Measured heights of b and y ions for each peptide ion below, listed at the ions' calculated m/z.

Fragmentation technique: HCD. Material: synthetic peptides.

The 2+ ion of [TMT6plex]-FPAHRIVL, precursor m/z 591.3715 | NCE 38
231.170 9 y2
341.697 10 b4^2
344.254 2 y3
354.729 2 y6^2
377.239 56 b1
403.256 2 y7^2
419.748 41 b5^2
474.291 4 b2
476.290 16 b6^2
500.355 7 y4
525.824 13 b7^2
545.328 29 b3
637.414 7 y5
682.387 11 b4
708.452 5 y6
805.504 100 y7

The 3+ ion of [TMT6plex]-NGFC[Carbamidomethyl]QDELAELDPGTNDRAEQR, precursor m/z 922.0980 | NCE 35
175.119 5 y1
303.178 8 y2
330.183 7 y5^2
344.213 3 b1
401.235 1 b2
503.257 3 y4
548.303 4 b3
572.279 100 y10^2
659.358 2 y5
686.334 1 y12^2
708.334 3 b4
836.392 3 b5
907.437 2 y16^2
951.419 8 b6
1080.462 8 b7
1143.550 6 y10
1193.546 4 b8
1231.558 1 b20^2
1264.583 3 b9
1393.625 3 b10
1621.737 11 b12

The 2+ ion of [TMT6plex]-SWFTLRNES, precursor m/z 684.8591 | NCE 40
106.050 4 y1
317.202 56 b1
503.282 54 b2
505.237 12 y4
510.795 28 b6^2
567.817 8 b7^2
618.321 46 y5
632.338 20 b8^2
650.350 68 b3
719.368 17 y6
751.398 100 b4
864.482 27 b5
866.437 28 y7
1052.516 30 y8

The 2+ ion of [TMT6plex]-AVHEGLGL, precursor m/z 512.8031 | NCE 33
132.102 1 y1
189.123 7 y2
301.207 2 b1
302.207 2 y3
333.692 21 b4^2
362.203 100 b5^2
362.703 35 y7^2
400.276 13 b2
418.745 18 b6^2
447.256 25 b7^2
488.271 1 y5
537.335 14 b3
666.377 4 b4
723.399 5 b5
724.399 2 y7

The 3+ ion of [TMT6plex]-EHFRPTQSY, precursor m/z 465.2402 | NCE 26
182.081 49 y1
248.639 5 b2^2
269.113 24 y2
359.213 4 b1
400.224 11 b4^2
496.272 7 b2
499.274 18 b6^2
563.304 100 b7^2
606.820 72 b8^2
643.340 1 b3
751.373 2 y6
898.442 2 y7

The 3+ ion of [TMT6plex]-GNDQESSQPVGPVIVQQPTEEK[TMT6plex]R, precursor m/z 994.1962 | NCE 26
175.119 11 y1
266.692 31 y2^2
287.192 3 b1
331.213 15 y3^2
395.735 2 y4^2
401.235 4 b2
494.785 29 y6^2
516.262 70 b3
532.377 6 y2
558.814 11 y7^2
622.843 16 y8^2
644.320 10 b4
661.419 4 y3
672.378 21 y9^2
728.920 14 y10^2
773.363 25 b5
826.980 33 y12^2
855.491 64 y13^2
860.395 14 b6
891.510 3 y5
905.025 3 y14^2
947.427 17 b7
953.552 90 y15^2
1017.581 7 y16^2
1061.097 7 y17^2
1075.485 100 b8
1104.613 21 y18^2
1116.621 15 y7
1169.134 6 y19^2
1172.538 2 b9
1233.163 42 y20^2
1244.680 21 y8
1271.607 41 b10
1290.677 3 y21^2
1328.628 23 b11
1343.748 18 y9
1403.735 11 b22^2
1456.832 8 y10
1524.749 5 b13
1637.833 5 b14
1652.953 6 y12
1709.975 10 y13
1736.902 3 b15
1864.960 2 b16
1906.096 4 y15
1993.019 2 b17

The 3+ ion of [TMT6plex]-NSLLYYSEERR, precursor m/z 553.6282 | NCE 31
166.114 100 y2^2
175.119 32 y1
230.635 32 y3^2
331.220 5 y2
338.672 5 y5^2
420.204 11 y6^2
431.245 21 b2
501.736 11 y7^2
544.329 47 b3
657.413 84 b4
676.337 16 y5
742.883 26 b10^2
820.477 47 b5
839.401 11 y6
983.540 5 b6
1002.464 5 y7
1199.615 11 b8
1328.657 26 b9

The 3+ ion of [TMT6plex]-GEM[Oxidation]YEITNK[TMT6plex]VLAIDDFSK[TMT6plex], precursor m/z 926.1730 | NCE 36
287.192 12 b1
376.276 35 y1
416.234 35 b2
463.308 31 y2
563.270 8 b3
610.376 100 y3
725.403 85 y4
770.908 23 b9^2
797.484 12 y10^2
820.442 27 b10^2
840.430 62 y5
854.506 19 y11^2
855.376 12 b5
876.984 19 b11^2
912.503 23 b12^2
953.514 46 y6
961.572 15 y13^2
968.460 8 b6
969.045 8 b13^2
1024.551 69 y7
1026.093 8 y14^2
1026.558 23 b14^2
1069.507 4 b7
1084.072 12 b15^2
1107.625 15 y15^2
1137.635 65 y8
1201.122 4 b17^2
1236.704 31 y9

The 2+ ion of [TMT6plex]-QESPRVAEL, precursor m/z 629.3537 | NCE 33
132.102 4 y1
261.145 5 y2
332.182 4 y3
358.229 28 b1
414.232 39 b5^2
463.766 8 b6^2
487.271 42 b2
499.285 15 b7^2
563.806 100 b8^2
574.303 36 b3
684.404 14 y6
771.436 29 y7
900.479 16 y8
926.526 1 b6

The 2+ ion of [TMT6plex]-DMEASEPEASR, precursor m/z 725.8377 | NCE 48
175.119 84 y1
262.151 15 y2
333.188 51 y3
345.197 100 b1
462.231 2 y4
476.238 24 b2
559.283 49 y5
605.280 46 b3
676.317 27 b4
688.326 2 y6
763.349 21 b5
775.358 3 y7
846.395 10 y8
892.392 15 b6
975.438 2 y9
989.445 1 b7
1106.478 7 y10

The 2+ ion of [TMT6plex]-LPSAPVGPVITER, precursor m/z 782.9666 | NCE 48
175.119 78 y1
304.162 13 y2
343.254 100 b1
405.209 11 y3
440.307 6 b2
518.293 8 y4
527.339 19 b3
598.376 37 b4
617.362 2 y5
695.429 1 b5
714.414 7 y6
771.436 13 y7
794.497 5 b6
851.519 12 b7
870.504 4 y8
967.557 12 y9
1038.594 3 y10
1125.626 4 y11
1222.679 14 y12

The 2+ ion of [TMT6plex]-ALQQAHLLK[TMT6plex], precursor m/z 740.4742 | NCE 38
301.207 70 b1
370.255 2 y4^2
376.276 100 y1
414.291 51 b2
439.756 13 b6^2
489.360 71 y2
496.298 6 b7^2
533.832 2 y7^2
542.350 54 b3
552.840 3 b8^2
590.374 7 y8^2
602.444 60 y3
670.409 63 b4
739.503 56 y4
741.446 70 b5
810.540 33 y5
878.505 51 b6
938.598 15 y6
991.589 34 b7
1066.657 12 y7
1104.673 17 b8
1179.741 12 y8

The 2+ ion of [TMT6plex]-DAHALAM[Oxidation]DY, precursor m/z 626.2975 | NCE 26
182.081 4 y1
297.108 5 y2
312.669 34 b4^2
345.197 4 b1
369.211 35 b5^2
404.729 68 b6^2
416.234 5 b2
444.144 24 y3
478.247 59 b7^2
515.181 14 y4
535.761 100 b8^2
553.293 31 b3
624.330 57 b4
628.265 10 y5
699.302 4 y6
737.414 59 b5
808.451 40 b6
907.398 1 y8
955.487 2 b7
1070.514 1 b8